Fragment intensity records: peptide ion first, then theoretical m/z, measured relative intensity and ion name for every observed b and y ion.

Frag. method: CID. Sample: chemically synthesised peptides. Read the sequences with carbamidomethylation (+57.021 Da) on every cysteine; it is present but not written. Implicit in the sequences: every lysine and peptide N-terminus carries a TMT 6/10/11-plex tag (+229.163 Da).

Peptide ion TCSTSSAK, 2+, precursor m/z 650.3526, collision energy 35
331.22 36 b1
361.72 8 y5²⁺
376.28 68 y1
405.23 5 y6²⁺
447.31 45 y2
485.25 4 y7²⁺
491.25 51 b2
534.34 62 y3
578.28 43 b3
621.38 83 y4
679.33 44 b4
722.42 80 y5
766.36 45 b5
809.46 62 y6
853.39 42 b6
924.43 51 b7
969.49 100 y7

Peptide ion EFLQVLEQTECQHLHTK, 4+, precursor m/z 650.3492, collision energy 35
243.16 7 y4³⁺
307.69 2 y3²⁺
359.21 2 b1
364.24 1 y4²⁺
376.28 12 y1
384.88 2 y7³⁺
427.89 3 y8³⁺
432.77 6 y5²⁺
461.57 5 y9³⁺
477.32 8 y2
496.80 3 y6²⁺
504.26 5 y10³⁺
506.28 11 b2
547.27 11 y11³⁺
576.81 24 y7²⁺
584.97 25 y12³⁺
614.38 8 y3
617.99 14 y13³⁺
619.37 21 b3
641.33 34 y8²⁺
660.68 1 y14³⁺
691.86 73 y9²⁺
698.37 2 y15³⁺
708.02 4 b15³⁺
727.47 1 y4
747.42 100 b4
755.89 44 y10²⁺
820.41 86 y11²⁺
846.49 52 b5
876.95 32 y12²⁺
926.48 10 y13²⁺
936.46 2 b13²⁺
959.58 14 b6
992.58 2 y6
1088.62 7 b7
1216.68 1 b8

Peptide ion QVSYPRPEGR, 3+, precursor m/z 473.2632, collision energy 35
175.12 4 y1
229.62 6 y4²⁺
232.14 37 y2
356.20 6 y6²⁺
358.23 9 b1
437.73 5 y7²⁺
457.30 12 b2
458.24 33 y4
480.78 12 b6²⁺
529.30 5 b7²⁺
530.78 11 y9²⁺
544.33 25 b3
593.82 100 b8²⁺
614.34 1 y5
622.34 15 b9²⁺
707.39 13 b4
711.39 1 y6